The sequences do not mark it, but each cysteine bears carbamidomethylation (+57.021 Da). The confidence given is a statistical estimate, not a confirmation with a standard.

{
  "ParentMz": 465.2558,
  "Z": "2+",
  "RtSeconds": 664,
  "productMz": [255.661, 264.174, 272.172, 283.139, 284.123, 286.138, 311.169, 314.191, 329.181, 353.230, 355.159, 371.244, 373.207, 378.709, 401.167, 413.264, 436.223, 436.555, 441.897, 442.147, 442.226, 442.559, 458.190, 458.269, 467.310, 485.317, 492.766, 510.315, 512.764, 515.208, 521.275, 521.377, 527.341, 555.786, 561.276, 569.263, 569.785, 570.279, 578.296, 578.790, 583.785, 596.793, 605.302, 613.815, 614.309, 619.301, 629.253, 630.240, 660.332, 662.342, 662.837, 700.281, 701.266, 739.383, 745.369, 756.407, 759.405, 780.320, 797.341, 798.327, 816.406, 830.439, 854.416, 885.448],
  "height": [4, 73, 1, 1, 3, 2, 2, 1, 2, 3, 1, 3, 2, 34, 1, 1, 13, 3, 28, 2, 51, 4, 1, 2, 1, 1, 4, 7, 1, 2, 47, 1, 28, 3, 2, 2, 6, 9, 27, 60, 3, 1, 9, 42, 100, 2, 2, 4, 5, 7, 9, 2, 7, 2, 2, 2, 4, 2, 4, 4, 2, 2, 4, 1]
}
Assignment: VAVSDSPVR (0.90)
Molecular formula: C39H68N12O14
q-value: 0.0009
Measured neutral mass: 928.497 Da
Order taken from the database: S4-D5, P7-R9
Interpreted peaks: 371.244 = y(3) +PVR, 458.269 = y(4) +S, 660.332 = y(6) +SD, 759.405 = y(7) +V, 830.439 = y(8) +A, 353.230 = y(3)-H2O

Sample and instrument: The sample is from Myxococcus xanthus. Experimental condition: material: cells; treatment: biotin 100 µM and cephalexin 35 µg/ml; time: 4 h; medium: 1% CTT liquid medium; extract: streptavidin enrichment of biotinylated proteins, on-bead tryptic digest. Digested with trypsin. Acquisition: HCD on Orbitrap Exploris 480.